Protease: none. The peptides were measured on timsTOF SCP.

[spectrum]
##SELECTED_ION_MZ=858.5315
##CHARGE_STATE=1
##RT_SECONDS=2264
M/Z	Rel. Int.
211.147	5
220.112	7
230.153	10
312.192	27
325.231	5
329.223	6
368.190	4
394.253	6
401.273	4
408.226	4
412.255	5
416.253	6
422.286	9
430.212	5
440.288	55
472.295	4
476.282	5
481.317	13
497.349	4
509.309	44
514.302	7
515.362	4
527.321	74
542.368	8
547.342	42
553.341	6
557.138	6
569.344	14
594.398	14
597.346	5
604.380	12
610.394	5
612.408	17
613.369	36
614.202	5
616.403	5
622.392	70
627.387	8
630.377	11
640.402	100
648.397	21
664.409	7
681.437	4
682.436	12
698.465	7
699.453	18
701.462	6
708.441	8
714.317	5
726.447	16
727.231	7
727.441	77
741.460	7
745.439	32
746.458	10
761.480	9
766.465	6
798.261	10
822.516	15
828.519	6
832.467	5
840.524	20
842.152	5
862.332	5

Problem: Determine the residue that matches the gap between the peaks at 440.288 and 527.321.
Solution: A gap of 87.033 fits serine (S), residue mass 87.032.

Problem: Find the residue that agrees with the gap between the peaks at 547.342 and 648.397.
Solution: The observed gap, 101.055, agrees with the residue mass of threonine (T), 101.048.

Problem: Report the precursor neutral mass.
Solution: Computed: 857.524 Da. Method: (m/z − 1.00728) × 1.

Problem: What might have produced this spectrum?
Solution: PLTKSISL (0.99)

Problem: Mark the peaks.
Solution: 640.402 -> b6 | 727.441 -> b7 | 527.321 -> b5 | 622.392 -> b6-H2O | 440.288 -> b4 | 509.309 -> b5-H2O | 547.342 -> y5 | 312.192 -> b3 | 648.397 -> y6 | 840.524 -> p-H2O | 699.453 -> a7 | 612.408 -> a6 | 630.377 -> y6-H2O | 230.153 -> internal TK | 761.480 -> y7 | 422.286 -> b4-H2O | 329.223 -> internal KSI | 416.253 -> internal KSIS | 211.147 -> b2

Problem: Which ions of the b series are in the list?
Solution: b2, b3, b4, b5, b6 and b7.

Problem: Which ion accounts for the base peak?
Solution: The ion b6 gives the peak at m/z 640.402; it corresponds to the first 6 residues (PLTKSI), charge 1+.